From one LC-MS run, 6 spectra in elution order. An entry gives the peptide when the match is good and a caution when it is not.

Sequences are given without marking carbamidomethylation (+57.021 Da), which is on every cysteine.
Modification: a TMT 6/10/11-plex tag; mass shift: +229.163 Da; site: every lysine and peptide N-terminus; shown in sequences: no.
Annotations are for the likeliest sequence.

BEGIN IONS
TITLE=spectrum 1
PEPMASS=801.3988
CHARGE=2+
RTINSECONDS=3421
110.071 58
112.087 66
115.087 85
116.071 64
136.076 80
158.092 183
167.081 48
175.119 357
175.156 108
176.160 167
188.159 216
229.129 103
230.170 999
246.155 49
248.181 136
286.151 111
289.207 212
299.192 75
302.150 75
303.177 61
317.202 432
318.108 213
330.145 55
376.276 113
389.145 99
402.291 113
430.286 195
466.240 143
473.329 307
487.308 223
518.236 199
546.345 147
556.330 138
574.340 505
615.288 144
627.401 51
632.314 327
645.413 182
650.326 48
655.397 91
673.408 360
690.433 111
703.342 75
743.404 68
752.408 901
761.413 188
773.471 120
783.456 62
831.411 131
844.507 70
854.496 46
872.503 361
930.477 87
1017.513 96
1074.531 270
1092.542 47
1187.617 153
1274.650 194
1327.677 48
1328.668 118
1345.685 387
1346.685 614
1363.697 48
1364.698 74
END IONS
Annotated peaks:
112.087 → R-NH3 immonium
136.076 → Y immonium
158.092 → y1-NH3
175.119 → y1
229.129 → y2-NH3
230.170 → cleaved tag
246.155 → y2
286.151 → y3-NH3
289.207 → a1
303.177 → y3
317.202 → b1
402.291 → a2
430.286 → b2
466.240 → y4
487.308 → b3
546.345 → a4
556.330 → b4-H2O
574.340 → b4
632.314 → y6-H3PO4
645.413 → a5
655.397 → b5-H2O
673.408 → b5
752.408 → precursor-H3PO4^2
783.456 → b6-H2O
831.411 → y8-H3PO4
844.507 → a7
854.496 → b7-H2O
872.503 → b7
930.477 → y9-H3PO4
1017.513 → y10-H3PO4
1074.531 → y11-H3PO4
1187.617 → y12-H3PO4
Best candidate: SLGSVQAPS[+79.9663]YGAR (confidence 0.99)

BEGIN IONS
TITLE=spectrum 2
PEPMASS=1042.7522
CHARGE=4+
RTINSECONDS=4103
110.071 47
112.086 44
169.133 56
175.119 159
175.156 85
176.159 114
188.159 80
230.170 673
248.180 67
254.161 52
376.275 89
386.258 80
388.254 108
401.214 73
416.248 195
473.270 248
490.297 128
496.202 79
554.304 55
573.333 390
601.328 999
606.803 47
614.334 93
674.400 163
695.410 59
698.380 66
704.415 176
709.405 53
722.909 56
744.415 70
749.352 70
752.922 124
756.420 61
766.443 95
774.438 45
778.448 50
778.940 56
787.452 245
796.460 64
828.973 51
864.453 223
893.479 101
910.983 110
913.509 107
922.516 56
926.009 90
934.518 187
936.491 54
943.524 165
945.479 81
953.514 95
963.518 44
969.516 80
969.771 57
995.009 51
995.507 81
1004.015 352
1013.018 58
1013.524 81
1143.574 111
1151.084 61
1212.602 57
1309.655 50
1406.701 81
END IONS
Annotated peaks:
112.086 → R-NH3 immonium
175.119 → y1
230.170 → cleaved tag
254.161 → internal PR
388.254 → a1
401.214 → y3
416.248 → b1
473.270 → b2
496.202 → internal PPDAD
573.333 → a3
601.328 → b3
614.334 → y5
695.410 → y10-H2O^2
698.380 → b4
704.415 → y10^2
756.420 → b12-H3PO4^2
787.452 → y12-H3PO4^2
864.453 → b6-H3PO4
910.983 → b15-H3PO4^2
936.491 → y8-NH3
953.514 → y8
1004.015 → b17-H3PO4^2
Best candidate: WGQPPS[+79.9663]PTPVPRPPDADPNT[+79.9663]PS[+79.9663]PKPLEGRPER (confidence 0.60); else WGQPPS[+79.9663]PT[+79.9663]PVPRPPDADPNTPS[+79.9663]PKPLEGRPER (confidence 0.20); else WGQPPSPT[+79.9663]PVPRPPDADPNT[+79.9663]PS[+79.9663]PKPLEGRPER (confidence 0.10)
These differ only in where the modification sits.

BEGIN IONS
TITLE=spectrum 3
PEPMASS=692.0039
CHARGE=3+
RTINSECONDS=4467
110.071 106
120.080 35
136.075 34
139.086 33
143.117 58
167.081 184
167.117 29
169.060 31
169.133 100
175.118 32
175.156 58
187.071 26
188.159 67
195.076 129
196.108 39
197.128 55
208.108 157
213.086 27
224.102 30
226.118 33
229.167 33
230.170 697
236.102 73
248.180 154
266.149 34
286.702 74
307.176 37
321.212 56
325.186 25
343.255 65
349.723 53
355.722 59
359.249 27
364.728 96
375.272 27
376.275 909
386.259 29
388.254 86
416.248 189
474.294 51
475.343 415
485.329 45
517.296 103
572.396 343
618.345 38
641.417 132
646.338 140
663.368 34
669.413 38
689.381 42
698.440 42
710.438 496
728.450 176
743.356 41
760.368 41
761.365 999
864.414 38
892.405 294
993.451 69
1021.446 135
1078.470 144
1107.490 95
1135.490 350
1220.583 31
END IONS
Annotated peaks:
169.060 → internal EG-H2O
169.133 → internal PV-CO
187.071 → internal EG
197.128 → internal PV
230.170 → cleaved tag
286.702 → y3^2
321.212 → y4-H3PO4^2
359.249 → y1-NH3
364.728 → y5-H3PO4^2
376.275 → y1
388.254 → a1
416.248 → b1
475.343 → y2
517.296 → b2
572.396 → y3
618.345 → a3
641.417 → y4-H3PO4
646.338 → b3
728.450 → y5-H3PO4
743.356 → b4-H2O
761.365 → b4
864.414 → a5
892.405 → b5
993.451 → a6
1021.446 → b6
1078.470 → b7
1107.490 → a8
1135.490 → b8
Best candidate: WTEDMEGGISS[+79.9663]PVK (confidence 0.98)

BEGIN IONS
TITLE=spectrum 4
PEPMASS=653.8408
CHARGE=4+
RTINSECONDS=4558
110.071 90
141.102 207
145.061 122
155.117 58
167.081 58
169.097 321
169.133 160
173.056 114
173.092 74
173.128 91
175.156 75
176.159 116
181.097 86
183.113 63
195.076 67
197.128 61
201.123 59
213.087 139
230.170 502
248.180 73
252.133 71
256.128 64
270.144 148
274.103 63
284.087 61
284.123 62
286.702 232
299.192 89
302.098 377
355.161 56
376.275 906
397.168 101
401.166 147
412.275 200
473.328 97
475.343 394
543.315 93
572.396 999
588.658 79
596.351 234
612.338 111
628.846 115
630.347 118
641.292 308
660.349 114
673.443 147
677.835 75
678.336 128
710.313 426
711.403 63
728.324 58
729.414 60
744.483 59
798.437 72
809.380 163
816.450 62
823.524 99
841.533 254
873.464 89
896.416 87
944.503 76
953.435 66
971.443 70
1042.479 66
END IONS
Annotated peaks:
141.102 → internal PA-CO
145.061 → internal SG
169.097 → internal PA
169.133 → internal VP-CO
173.056 → internal N[+0.9840]G
173.092 → internal AT
173.128 → internal TV-CO
183.113 → internal TV-H2O
197.128 → internal VP
201.123 → internal TV
230.170 → cleaved tag
252.133 → internal PAT-H2O
270.144 → internal PAT
284.087 → internal N[+0.9840]GE-H2O
286.702 → y3^2
302.098 → internal N[+0.9840]GE
376.275 → y1
397.168 → b1
401.166 → internal VN[+0.9840]GE
412.275 → b2-H3PO4
475.343 → y2
543.315 → b3-H3PO4
572.396 → y3
612.338 → y10-H2O^2
630.347 → b4-H3PO4
641.292 → b3
673.443 → y4
710.313 → b4-H2O
728.324 → b4
729.414 → b5-H3PO4
744.483 → y5
809.380 → b5-H2O
816.450 → b6-H3PO4
823.524 → y6-H2O
841.533 → y6
873.464 → b7-H3PO4
896.416 → b6-H2O
944.503 → b8-H3PO4
953.435 → b7-H2O
971.443 → b7
1042.479 → b8
Best candidate: S[+79.9663]LMSVSGAETVN[+0.9840]GEVPATPVK (confidence 0.45); else S[+79.9663]LMSVSGAETVNGEVPATPVK via the M+1 peak (confidence 0.45)
The 1 Da shift has two readings: isotope or deamidation.

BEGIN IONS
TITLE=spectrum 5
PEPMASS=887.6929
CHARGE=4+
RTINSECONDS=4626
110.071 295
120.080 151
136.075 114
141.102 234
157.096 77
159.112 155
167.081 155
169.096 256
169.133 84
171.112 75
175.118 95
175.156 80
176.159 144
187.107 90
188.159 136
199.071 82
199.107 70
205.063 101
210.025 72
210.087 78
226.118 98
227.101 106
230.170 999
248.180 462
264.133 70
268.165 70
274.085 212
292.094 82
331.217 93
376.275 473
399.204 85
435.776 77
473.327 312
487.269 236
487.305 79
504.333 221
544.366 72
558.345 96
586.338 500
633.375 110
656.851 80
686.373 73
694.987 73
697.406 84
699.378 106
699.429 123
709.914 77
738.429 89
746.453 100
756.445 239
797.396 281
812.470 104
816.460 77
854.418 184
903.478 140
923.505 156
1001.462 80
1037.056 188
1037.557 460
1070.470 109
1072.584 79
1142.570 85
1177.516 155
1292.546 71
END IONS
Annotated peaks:
230.170 → cleaved tag
268.165 → internal PAV
274.085 → internal GM[+15.9949]S-H2O
292.094 → internal GM[+15.9949]S
331.217 → b1
376.275 → y1
487.269 → b3-H3PO4
487.305 → y2-NH3
504.333 → y2
586.338 → b4-H3PO4
633.375 → y3
699.429 → b5-H3PO4
709.914 → y8^2
746.453 → y4
756.445 → b6-H3PO4
797.396 → b5
854.418 → b6
903.478 → y11^2
1001.462 → b7
1037.056 → y14^2
1037.557 → y14^2+i
1070.470 → b8-H2O
1072.584 → y15^2
Best candidate: TSS[+79.9663]VLGM[+15.9949]SVESAPAVEEEKGEELEQK via the M+1 peak (confidence 0.55); else TS[+79.9663]SVLGM[+15.9949]SVESAPAVEEEKGEELEQK via the M+1 peak (confidence 0.40)
These differ only in where the modification sits.

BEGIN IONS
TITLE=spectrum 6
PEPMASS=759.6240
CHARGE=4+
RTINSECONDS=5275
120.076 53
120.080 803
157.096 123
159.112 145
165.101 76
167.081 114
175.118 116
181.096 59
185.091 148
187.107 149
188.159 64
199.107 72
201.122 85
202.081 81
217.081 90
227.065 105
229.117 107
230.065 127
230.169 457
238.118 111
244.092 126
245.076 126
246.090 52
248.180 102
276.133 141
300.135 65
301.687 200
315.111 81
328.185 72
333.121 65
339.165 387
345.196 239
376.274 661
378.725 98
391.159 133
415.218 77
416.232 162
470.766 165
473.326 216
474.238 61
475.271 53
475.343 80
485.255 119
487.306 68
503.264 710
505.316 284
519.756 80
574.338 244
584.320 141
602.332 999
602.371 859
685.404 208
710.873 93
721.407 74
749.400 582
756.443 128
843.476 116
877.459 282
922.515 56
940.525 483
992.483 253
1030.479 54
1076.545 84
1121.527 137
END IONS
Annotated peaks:
120.080 → F immonium
157.096 → internal PS-CO
159.112 → internal SV-CO
167.081 → internal PS-H2O
185.091 → internal PS
187.107 → internal SV
201.122 → internal LD-CO
202.081 → internal SN
217.081 → internal ES
227.065 → internal DE-H2O
229.117 → internal LD
230.169 → cleaved tag
244.092 → internal QD
245.076 → internal DE
276.133 → internal FQ
301.687 → y3^2
328.185 → internal VLD
345.196 → b1
376.274 → y1
378.725 → y5-H3PO4^2
391.159 → internal FQD
415.218 → internal SVLD
416.232 → b2
470.766 → y7-H3PO4^2
475.271 → a3
485.255 → b3-H2O
487.306 → y2-H2O
503.264 → b3
505.316 → y2
519.756 → y7^2
574.338 → a4
584.320 → b4-H2O
602.332 → b4
602.371 → y3
685.404 → y4-H3PO4
721.407 → a5
749.400 → b5
756.443 → y5-H3PO4
843.476 → y6-H3PO4
877.459 → b6
940.525 → y7-H3PO4
992.483 → b7
1121.527 → b8
Best candidate: DASVFQDESNM[+15.9949]SVLDIPSAT[+79.9663]PEK via the M+1 peak (confidence 0.99)

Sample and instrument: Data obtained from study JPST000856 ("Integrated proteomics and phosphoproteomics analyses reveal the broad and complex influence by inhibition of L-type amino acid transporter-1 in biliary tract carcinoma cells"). The sample was sourced from Homo sapiens. The protein sample was treated with trypsin for digestion. The measurements were made on Q Exactive.